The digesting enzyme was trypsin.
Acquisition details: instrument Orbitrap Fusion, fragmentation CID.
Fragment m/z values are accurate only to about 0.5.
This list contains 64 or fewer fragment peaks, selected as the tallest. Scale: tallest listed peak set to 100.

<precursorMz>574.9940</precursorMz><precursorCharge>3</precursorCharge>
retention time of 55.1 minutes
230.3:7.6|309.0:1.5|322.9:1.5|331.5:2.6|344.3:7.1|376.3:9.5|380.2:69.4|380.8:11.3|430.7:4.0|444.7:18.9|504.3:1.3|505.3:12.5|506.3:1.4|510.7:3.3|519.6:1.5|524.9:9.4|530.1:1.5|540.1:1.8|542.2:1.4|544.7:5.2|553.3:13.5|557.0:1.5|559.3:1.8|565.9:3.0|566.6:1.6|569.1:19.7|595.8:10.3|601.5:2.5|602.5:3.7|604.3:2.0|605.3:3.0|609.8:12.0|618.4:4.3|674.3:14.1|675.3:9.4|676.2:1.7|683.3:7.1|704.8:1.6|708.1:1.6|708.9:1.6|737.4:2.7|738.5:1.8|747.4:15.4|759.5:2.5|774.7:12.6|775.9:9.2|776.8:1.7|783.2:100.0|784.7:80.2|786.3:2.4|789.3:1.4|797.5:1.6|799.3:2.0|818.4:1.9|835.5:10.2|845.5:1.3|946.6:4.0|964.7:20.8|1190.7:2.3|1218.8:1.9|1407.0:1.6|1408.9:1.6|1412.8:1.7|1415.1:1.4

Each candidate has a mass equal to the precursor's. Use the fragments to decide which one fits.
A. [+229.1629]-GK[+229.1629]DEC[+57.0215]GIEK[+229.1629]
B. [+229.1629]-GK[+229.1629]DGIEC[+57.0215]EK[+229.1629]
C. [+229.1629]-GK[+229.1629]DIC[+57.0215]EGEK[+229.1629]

A, sequence [+229.1629]-GK[+229.1629]DEC[+57.0215]GIEK[+229.1629]. The number of matched b and y ions is 16 for A, 11 for B and 10 for C.

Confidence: near certain, 99%
Peak annotations:
380.2  b_3 2+
964.7  y_6
569.1  precursor-H2O 3+
444.7  b_4 2+
674.3  b_8 2+
553.3  b_6 2+
505.3  y_2
609.8  b_7 2+
835.5  y_5
376.3  y_1
524.9  b_5 2+
618.4  y_3
946.6  y_6-H2O
759.5  b_3
506.3  y_2 iso1